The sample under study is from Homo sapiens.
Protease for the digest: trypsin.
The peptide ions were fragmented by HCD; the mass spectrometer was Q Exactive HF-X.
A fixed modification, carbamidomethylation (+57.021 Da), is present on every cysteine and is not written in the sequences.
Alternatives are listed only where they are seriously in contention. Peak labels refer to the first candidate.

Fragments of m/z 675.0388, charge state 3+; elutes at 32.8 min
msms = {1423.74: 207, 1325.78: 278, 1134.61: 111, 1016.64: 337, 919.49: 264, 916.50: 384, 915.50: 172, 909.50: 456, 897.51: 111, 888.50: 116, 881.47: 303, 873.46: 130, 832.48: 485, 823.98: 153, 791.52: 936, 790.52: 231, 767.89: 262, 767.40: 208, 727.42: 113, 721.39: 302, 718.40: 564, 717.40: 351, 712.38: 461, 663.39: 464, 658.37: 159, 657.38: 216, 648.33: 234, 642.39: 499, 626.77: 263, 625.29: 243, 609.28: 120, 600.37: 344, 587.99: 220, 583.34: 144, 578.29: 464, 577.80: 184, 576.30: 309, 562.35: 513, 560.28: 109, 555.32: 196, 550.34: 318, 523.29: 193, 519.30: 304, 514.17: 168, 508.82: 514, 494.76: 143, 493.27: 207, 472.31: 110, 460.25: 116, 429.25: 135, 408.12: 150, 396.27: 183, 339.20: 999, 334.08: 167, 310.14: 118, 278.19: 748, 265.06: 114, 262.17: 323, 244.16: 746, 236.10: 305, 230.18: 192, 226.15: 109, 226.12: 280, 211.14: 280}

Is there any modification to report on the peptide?
Yes: a SILAC label on K1, phosphorylation on T8, a SILAC label on K12 and a SILAC label on K17.

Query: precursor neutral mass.
2022.095 Da; that is (m/z − 1.00728) times 3.

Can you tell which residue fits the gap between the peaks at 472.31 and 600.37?
The difference is 128.06, which corresponds to glutamine (Q), residue mass 128.06.

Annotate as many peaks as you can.
211.14 → internal-PI
226.12 → internal-QP
230.18 → internal-PK[Label:2H(4)]
244.16 → b2-18
262.17 → b2
339.20 → internal-PIQ
396.27 → y7^2
408.12 → internal-PET[Phospho]
472.31 → b4
508.82 → y9^2
550.34 → y10-98^2
562.35 → y5
583.34 → b5-17
587.99 → y15^3
600.37 → b5
642.39 → prec-98^3
663.39 → y12-98^2
712.38 → y12^2
727.42 → y13-98^2
767.40 → y13-18^2
767.89 → y13-17^2
791.52 → y7
823.98 → b15-98^2
832.48 → y15-98^2
881.47 → y15^2
909.50 → b8-98
1016.64 → y9
1134.61 → b10-98
1325.78 → y12-98
1423.74 → y12

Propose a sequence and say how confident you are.
K[Label:2H(4)]EPIQPET[Phospho]PQPK[Label:2H(4)]PSVQK[Label:2H(4)] 0.99